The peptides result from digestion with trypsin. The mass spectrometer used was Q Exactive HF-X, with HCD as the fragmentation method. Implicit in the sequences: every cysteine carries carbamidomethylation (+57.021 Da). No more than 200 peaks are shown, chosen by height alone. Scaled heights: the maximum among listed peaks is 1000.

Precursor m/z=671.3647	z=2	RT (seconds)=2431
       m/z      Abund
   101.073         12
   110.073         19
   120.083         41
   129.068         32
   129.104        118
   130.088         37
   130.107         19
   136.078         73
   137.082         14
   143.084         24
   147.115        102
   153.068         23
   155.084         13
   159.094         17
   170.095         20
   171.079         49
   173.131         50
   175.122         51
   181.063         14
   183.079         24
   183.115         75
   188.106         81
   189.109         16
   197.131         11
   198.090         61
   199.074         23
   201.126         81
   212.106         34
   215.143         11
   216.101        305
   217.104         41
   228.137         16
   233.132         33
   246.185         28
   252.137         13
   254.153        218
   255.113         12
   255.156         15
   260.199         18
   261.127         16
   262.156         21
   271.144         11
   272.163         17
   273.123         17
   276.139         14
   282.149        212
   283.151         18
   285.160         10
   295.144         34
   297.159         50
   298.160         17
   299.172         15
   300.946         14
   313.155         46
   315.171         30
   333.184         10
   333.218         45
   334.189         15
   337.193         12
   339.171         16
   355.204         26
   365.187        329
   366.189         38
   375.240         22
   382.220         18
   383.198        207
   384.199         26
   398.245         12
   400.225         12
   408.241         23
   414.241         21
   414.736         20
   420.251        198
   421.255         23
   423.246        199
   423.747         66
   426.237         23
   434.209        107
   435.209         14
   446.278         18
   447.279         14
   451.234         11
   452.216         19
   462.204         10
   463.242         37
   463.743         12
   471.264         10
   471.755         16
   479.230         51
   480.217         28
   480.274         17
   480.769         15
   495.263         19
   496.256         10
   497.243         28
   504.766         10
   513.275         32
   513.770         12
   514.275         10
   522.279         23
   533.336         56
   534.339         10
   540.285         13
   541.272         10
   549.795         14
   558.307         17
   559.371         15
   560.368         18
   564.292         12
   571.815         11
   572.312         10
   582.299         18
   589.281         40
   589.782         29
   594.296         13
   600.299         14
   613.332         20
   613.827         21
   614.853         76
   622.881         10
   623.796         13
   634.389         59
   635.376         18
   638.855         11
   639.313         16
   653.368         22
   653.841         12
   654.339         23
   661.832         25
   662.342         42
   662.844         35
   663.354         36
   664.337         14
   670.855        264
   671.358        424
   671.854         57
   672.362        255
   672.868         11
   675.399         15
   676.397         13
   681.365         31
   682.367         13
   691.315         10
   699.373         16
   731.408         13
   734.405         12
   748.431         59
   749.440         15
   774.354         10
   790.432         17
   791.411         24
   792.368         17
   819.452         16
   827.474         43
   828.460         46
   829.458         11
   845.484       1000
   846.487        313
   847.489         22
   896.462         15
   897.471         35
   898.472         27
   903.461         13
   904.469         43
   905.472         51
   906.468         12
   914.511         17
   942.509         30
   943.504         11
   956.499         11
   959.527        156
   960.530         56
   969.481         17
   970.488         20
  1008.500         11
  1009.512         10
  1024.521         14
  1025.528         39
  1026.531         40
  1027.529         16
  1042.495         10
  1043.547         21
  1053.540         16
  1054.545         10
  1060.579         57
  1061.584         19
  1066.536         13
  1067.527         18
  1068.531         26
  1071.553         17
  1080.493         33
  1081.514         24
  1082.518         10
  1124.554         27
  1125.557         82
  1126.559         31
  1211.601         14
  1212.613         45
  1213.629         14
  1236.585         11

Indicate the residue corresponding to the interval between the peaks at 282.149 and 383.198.
The spacing of 101.049 matches threonine (T), whose residue mass is 101.048.

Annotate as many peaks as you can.
- imm(Q), 101.073
- y1-H2O, 129.104
- y1-NH3, 130.088
- y1-H2O M+1, 130.107
- y1, 147.115
- a2, 155.084
- int. VT-CO, 173.131
- b2, 183.079
- int. VT-H2O, 183.115
- int. TN-CO, 188.106
- int. TN-CO M+1, 189.109
- int. TI-H2O, 197.131
- int. TN-H2O, 198.090
- int. VT, 201.126
- int. NP, 212.106
- int. TI, 215.143
- int. TN, 216.101
- int. TN M+1, 217.104
- y2, 246.185
- a3, 254.153
- a3 M+1, 255.156
- int. AVT, 272.163
- b3, 282.149
- b3 M+1, 283.151
- int. TNP-H2O, 295.144
- int. VTN-H2O, 297.159
- int. VTN-H2O M+1, 298.160
- int. TNP, 313.155
- int. VTN, 315.171
- y3, 333.218
- a4, 355.204
- b4-H2O, 365.187
- b4-H2O M+1, 366.189
- b4, 383.198
- b4 M+1, 384.199
- y8-H2O(2+), 414.241
- y8-NH3(2+), 414.736
- y4, 420.251
- y4 M+1, 421.255
- y8(2+), 423.246
- y8(2+) M+1, 423.747
- int. PNTI, 426.237
- y9-H2O(2+), 471.264
- y9-NH3(2+), 471.755
- b5-H2O, 479.230
- b5-NH3, 480.217
- b5, 497.243
- int. PNTIS, 513.275
- int. PNTIS M+1, 514.275
- y10-NH3(2+), 522.279
- y5, 533.336
- y5 M+1, 534.339
- y11-NH3(2+), 571.815
- y11-NH3(2+) M+1, 572.312
- b6, 594.296
- y6, 634.389
- b7-NH3, 691.315
- y7-NH3, 731.408
- y7, 748.431
- y7 M+1, 749.440
- b8-NH3, 792.368
- y8-H2O, 827.474
- y8-NH3, 828.460
- y8-NH3 M+1, 829.458
- y8, 845.484
- y8 M+1, 846.487
- y8 M+2, 847.489
- b9-H2O, 904.469
- y9-NH3, 942.509
- y9-NH3 M+1, 943.504
- y9, 959.527
- y9 M+1, 960.530
- y10-NH3, 1043.547
- y10, 1060.579
- y10 M+1, 1061.584

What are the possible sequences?
1. (-17.03)-QAVTNPNTISSVK, 0.99

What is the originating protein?
Chaperone protein DnaK (dnaK, A0AAW9JWT8, Carnobacterium maltaromaticum), residues 56 to 68.

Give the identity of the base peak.
Assignment for m/z 845.484: y8, i.e. the last 8 residues (PNTISSVK), charge 1+.